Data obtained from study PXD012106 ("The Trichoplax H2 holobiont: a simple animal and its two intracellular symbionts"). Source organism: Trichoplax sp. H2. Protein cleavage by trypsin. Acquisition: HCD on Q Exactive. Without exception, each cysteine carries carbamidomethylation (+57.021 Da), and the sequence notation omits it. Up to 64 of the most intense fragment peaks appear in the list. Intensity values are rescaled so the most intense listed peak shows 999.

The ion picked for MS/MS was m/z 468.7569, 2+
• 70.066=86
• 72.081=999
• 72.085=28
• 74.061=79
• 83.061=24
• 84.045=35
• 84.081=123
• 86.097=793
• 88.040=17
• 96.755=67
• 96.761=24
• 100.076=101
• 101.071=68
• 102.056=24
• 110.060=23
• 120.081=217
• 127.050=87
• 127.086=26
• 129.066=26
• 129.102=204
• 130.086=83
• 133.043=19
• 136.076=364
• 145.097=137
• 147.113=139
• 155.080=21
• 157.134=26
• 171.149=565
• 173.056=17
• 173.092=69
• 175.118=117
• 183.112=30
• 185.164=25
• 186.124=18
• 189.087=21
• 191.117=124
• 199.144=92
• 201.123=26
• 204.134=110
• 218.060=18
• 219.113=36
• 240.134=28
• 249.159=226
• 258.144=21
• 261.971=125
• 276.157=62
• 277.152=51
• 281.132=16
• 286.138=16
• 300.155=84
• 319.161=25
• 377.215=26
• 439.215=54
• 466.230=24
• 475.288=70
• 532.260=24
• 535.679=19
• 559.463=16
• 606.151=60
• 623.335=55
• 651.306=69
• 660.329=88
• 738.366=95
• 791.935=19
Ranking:
- VVDALYEK, 0.98
Molecular formula: C43H69N9O14 | Mass error: +3.0 ppm | Intensity explained: 60% | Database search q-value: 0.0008 | Neutral mass: 935.499 Da
What each peak is: 72.081 is imm(V) | 84.045 is imm(E-H2O) | 84.081 is imm(K-NH3) | 86.097 is imm(L/I) | 88.040 is imm(D) | 102.056 is imm(E) | 129.102 is y1-H2O | 130.086 is y1-NH3 | 136.076 is imm(Y) | 147.113 is y1 | 171.149 is a2 | 199.144 is b2 | 258.144 is y2-H2O | 276.157 is y2 | 286.138 is internal VDA | 300.155 is internal DAL | 439.215 is y3 | 623.335 is y5 | 738.366 is y6